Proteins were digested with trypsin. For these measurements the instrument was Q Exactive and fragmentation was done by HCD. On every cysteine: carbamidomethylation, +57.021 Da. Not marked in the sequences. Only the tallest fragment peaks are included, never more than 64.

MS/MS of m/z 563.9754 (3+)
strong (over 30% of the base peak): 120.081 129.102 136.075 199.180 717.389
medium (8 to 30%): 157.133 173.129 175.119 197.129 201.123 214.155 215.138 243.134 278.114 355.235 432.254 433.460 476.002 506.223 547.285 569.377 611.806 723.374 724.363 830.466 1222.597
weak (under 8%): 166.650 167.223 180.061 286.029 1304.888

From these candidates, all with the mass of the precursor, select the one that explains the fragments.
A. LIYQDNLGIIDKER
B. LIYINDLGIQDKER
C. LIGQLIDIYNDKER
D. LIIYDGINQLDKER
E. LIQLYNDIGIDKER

E = LIQLYNDIGIDKER.

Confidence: confident
Peaks accounted for: 175.119 [y1], 432.254 [y3], 547.285 [y4], 717.389 [y6], 830.466 [y7], 1222.597 [y10], 611.806 [y10²⁺], 355.235 [b3], 723.374 [y12-H2O²⁺], 199.180 [a2], 278.114 [int. YN], 506.223 [int. LYND], 136.075 [immonium Y]